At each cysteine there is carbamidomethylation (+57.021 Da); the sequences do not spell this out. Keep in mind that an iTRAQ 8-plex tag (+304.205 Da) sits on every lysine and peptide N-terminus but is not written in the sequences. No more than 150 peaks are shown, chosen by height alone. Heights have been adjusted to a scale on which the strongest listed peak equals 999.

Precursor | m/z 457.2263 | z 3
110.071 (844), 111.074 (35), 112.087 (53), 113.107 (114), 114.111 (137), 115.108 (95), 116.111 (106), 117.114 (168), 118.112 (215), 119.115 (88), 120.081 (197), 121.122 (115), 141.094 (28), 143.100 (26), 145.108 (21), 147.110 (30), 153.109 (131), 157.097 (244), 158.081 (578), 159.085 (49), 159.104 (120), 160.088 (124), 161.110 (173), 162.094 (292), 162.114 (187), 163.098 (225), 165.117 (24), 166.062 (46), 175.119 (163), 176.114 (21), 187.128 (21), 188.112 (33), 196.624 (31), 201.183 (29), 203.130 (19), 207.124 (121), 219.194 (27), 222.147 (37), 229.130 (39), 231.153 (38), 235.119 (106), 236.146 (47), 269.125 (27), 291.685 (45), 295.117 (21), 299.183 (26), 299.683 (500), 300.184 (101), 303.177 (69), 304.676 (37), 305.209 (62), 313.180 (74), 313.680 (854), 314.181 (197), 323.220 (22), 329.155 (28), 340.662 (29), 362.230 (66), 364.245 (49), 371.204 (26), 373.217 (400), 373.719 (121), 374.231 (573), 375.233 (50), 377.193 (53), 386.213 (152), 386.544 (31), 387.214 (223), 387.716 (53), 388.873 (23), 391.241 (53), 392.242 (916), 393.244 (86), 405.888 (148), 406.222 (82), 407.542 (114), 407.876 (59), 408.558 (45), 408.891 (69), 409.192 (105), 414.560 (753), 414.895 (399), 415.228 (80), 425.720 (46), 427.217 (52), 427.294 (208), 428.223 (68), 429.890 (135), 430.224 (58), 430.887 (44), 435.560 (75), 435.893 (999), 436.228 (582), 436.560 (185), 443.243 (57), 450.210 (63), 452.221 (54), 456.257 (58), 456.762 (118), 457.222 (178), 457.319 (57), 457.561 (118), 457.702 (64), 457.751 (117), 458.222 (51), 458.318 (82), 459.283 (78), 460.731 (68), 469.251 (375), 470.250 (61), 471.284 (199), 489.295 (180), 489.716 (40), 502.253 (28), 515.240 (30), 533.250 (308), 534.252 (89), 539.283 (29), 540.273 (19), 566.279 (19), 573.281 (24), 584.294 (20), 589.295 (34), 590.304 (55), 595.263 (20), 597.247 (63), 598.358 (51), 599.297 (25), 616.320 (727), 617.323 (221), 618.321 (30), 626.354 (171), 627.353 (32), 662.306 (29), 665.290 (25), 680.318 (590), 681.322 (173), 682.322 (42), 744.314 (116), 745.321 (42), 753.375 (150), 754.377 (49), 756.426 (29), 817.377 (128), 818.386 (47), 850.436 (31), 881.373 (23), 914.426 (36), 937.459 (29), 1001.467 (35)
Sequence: SPHFM(+15.99)M(+15.99)QR (99%)
PTMs: oxidation on M5 and oxidation on M6
Formula: C51[13C]7H92N17[15N]O16S2
Matched intensity: 47%
Bond coverage: 7 of 7
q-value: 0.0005
Protein match: Cytochrome P450 (PTTT1_LOCUS33501, A0A8J9T088)
Position in protein: 52-59
Taxon: Phaeodactylum tricornutum
Precursor neutral mass: 1368.657 Da
Peak assignments: y1+ 175.119, y2+ 303.177, y3+ 450.210, y4+ 597.247, y5+ 744.314, y6+ 881.373, y7++ 489.716, b1+ 392.242, b2+ 489.295, b3+ 626.354, b3++ 313.680, b4++ 387.214, b5++ 460.731, y3-CH4SO+ 386.213, y4-CH4SO+ 533.250, y5-CH4SO+ 680.318, y6-CH4SO+ 817.377, y7-CH4SO+ 914.426, b2-H2O+ 471.284, b3-H2O++ 304.676, a1+ 364.245, a3+ 598.358, precursor-CH4SO+++ 435.893, precursor+++ 457.222, immonium H 110.071, immonium R-NH3 112.087, cleaved tag 305.209, reporter ion 113.107, reporter ion 114.111, reporter ion 115.108, reporter ion 116.111, reporter ion 117.114, reporter ion 118.112, reporter ion 119.115, reporter ion 121.122, immonium H 13C 111.074, b3++ 13C 314.181, b4++ 13C 387.716, b1+ 13C 393.244, precursor-CH4SO+++ 13C 436.228, precursor-CH4SO+++ 13C2 436.560, precursor+++ 13C 457.561, y4-CH4SO+ 13C 534.252, b3+ 13C 627.353, y5-CH4SO+ 13C 681.322, y5-CH4SO+ 13C2 682.322, y5+ 13C 745.321, y6-CH4SO+ 13C 818.386

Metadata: Sample: Phaeodactylum tricornutum. Sample conditions: material: cells. Proteolysis was carried out with trypsin. Run on LTQ Orbitrap Velos.